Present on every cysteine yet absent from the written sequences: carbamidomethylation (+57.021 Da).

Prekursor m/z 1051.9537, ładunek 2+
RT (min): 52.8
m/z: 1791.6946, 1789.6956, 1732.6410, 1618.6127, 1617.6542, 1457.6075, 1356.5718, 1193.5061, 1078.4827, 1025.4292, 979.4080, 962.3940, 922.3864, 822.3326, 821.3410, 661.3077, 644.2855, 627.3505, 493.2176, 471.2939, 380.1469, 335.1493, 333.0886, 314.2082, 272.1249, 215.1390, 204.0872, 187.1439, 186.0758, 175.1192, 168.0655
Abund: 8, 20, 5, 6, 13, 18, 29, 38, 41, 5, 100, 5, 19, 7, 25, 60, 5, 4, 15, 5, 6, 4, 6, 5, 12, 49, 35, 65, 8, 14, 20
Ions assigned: 175.1192: y1; 335.1493: y2; 493.2176: y4; 661.3077: y6; 821.3410: y7; 922.3864: y8; 979.4080: y9; 1078.4827: y10; 1193.5061: y11; 1356.5718: y12; 1457.6075: y13; 1617.6542: y14; 1789.6956: y16; 215.1390: b2; 314.2082: b3; 1025.4292: b9; 644.2855: y6-NH3; 962.3940: y9-NH3; 187.1439: a2; 272.1249: internal VGD; 333.0886: internal GDC; 380.1469: internal TYD
Sequence: TLVGDCTYDVGTCPAGTCR [0.99]
Elemental formula: C84H135N25O32S3
Monoisotopic mass: 2101.8867 Da
Bonds covered: 14 of 18
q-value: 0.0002
Stretches of unproven order: T1-L2, G4-D5, P14-A15, G16-T17

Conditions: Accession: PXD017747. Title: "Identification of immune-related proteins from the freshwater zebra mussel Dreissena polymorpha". Source species: Dreissena polymorpha. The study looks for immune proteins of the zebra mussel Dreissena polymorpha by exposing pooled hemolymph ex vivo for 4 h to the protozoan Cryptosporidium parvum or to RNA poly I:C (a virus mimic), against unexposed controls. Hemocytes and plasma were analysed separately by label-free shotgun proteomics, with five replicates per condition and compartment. Cleaved with trypsin. The mass spectrometer used for acquisition was Q Exactive HF.